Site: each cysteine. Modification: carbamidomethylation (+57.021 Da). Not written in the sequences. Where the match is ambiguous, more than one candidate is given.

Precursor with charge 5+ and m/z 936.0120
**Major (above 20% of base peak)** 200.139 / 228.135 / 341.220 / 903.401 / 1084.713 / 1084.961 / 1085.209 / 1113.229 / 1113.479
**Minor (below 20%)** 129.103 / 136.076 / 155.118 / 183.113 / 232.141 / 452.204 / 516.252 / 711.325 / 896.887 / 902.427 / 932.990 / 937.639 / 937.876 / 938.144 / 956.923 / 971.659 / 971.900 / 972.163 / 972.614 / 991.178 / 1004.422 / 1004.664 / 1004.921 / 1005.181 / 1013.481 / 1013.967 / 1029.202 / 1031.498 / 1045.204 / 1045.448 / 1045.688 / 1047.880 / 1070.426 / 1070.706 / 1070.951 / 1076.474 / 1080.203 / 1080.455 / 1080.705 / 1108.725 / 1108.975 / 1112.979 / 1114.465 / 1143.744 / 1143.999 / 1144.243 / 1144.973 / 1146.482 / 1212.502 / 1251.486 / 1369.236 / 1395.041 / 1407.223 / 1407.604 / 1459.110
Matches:
#1 NLIGTYMCICGPGYQRRPDGEGCIDENECQTKPGICEN[Deamidated]GR (60%)
Assigned peaks:
| m/z | ion |
|---|---|
| 232.141 | y2 +GR |
| 903.401 | y8 |
| 452.204 | y8²⁺ |
| 1031.498 | y9 +K |
| 516.252 | y9²⁺ |
| 896.887 | y15²⁺ |
| 1212.502 | y21²⁺ |
| 228.135 | b2 +NL |
| 341.220 | b3 +I |
| 1013.481 | y9-H2O |
| 200.139 | a2 |
| 136.076 | imm(Y) |

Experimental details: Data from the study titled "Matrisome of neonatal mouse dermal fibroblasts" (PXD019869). Species of origin: Mus musculus. Sample details: material: extracellular matrix deposited by neonatal dermal fibroblasts; genotype: wild type; extract: decellularized matrix, urea solubilized, deglycosylated, Lys-C/trypsin digest. Digestion: trypsin. Data were collected on LTQ Orbitrap Velos.